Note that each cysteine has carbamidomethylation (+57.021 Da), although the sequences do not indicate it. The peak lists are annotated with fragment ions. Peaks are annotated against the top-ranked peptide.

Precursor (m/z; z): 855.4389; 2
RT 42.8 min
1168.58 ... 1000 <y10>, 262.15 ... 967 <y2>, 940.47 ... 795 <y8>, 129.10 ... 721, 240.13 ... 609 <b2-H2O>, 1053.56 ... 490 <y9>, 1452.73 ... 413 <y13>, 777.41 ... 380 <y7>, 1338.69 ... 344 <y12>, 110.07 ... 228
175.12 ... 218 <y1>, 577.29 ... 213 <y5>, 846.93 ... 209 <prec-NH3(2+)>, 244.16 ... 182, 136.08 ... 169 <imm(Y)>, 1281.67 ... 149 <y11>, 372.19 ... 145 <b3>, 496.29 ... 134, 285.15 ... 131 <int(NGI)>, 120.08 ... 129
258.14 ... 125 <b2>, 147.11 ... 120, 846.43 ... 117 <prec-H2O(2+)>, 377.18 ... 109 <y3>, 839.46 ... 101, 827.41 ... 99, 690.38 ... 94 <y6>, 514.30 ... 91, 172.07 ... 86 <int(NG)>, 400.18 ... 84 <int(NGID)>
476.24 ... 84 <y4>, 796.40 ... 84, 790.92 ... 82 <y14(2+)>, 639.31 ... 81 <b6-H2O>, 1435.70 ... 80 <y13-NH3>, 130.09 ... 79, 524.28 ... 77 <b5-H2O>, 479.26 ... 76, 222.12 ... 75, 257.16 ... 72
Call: EKNGIDIYSLTVDSR [99%]
Modifications: none; Calculated mass: 1708.8632 Da; Precursor mass error: +0.0 ppm; Share of listed intensity explained: 77%; Cleavages seen: 14 of 14; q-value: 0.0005; Taxon: Homo sapiens; Specificity: one end was not made by the enzyme; Order taken from the database: none

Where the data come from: Organisms in this study: Homo sapiens and Mycobacterium tuberculosis H37Rv. Experimental condition: material: exhaled breath condensate; extract: total protein, trypsin digest. Peptides were generated by digestion with trypsin. The measurements were made on Q Exactive HF-X.